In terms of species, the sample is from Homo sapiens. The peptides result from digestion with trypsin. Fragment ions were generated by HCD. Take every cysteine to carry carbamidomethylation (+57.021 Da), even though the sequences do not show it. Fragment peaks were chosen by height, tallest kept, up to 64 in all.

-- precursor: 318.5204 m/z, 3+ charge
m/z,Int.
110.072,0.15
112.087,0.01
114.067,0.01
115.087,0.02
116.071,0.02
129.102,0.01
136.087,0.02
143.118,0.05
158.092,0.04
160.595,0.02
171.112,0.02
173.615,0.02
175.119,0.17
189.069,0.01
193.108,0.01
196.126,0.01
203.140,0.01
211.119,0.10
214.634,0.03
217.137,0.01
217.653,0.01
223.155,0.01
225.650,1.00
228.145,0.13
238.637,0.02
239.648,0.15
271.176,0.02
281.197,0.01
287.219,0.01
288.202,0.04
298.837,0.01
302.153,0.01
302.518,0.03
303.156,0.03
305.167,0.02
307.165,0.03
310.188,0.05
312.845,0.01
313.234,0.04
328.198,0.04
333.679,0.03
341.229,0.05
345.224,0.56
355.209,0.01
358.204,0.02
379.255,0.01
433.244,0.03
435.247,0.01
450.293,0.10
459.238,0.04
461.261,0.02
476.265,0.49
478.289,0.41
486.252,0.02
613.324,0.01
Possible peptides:
  ARLHMGIR | almost certain, 99%
Mods: none
Molecular formula: C40H72N16O9S
Calculated monoisotopic mass: 952.5389 Da
Bonds covered: 6 of 7
From protein: Sialidase-4 (NEU4, Q8WWR8)
Position in protein: 388-395
Organism: Homo sapiens
Stretches of unproven order: A1-R2
Annotated peaks: y3+ 345.22, y4+ 476.27, b4+ 478.29, y1+ 175.12, imm. H 110.07, b4++ 239.65, b2+ 228.15, a4+ 450.29, b2-NH3+ 211.12, internal GI-CO 143.12, b3+ 341.23, y1-NH3+ 158.09, a3+ 313.23, y3-NH3+ 328.20, y4-NH3+ 459.24, y2+ 288.20, y5++ 307.17, y7-NH3++ 433.24, b6++ 333.68, y2-NH3+ 271.18, internal GI 171.11, b4-NH3+ 461.26, y4++ 238.64, b5++ 305.17, prec-NH3+++ 312.85, y5+ 613.32, internal MG 189.07, imm. R-NH3 112.09, internal MGI 302.15